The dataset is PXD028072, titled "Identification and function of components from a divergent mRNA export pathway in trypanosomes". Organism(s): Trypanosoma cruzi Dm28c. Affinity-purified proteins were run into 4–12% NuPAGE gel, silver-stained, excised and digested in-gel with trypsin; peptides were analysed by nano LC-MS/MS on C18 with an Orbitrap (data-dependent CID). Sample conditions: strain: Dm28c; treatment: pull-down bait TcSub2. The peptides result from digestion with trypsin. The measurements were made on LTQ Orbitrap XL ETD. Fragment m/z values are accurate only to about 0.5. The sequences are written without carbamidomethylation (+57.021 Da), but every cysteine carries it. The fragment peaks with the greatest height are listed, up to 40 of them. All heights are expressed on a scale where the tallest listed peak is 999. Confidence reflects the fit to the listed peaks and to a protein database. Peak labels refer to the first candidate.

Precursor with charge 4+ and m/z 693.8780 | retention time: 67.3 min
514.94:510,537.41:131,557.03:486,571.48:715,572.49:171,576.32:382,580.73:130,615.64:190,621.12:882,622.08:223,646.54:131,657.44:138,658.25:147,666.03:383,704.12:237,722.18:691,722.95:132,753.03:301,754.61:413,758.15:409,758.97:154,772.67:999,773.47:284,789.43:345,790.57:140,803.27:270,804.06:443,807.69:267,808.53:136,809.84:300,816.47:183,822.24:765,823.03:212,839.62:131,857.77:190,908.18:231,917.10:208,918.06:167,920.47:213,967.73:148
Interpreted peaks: y10++ (514.94); y5 (537.41); y11++ (571.48); b14++ (615.64); b15++ (666.03); y14++ (722.18); b17-H2O++ (758.15); y15++ (772.67); b18++ (816.47); y16++ (822.24); y17++ (857.77); y18++ (908.18)
Proposed peptides:
  ASAVSDGASVLTAVTTTVLPAVSHPPAPR, probable
Modified residues: none
Formula: C121H202N34O40
Calculated mass: 2771.4818 Da
Matched intensity: 43%
Bond coverage: 8 of 28
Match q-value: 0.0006
Precursor neutral mass: 2771.483 Da
Order taken from the database: A1-L11, T16-V18, P20-H24, P25-R29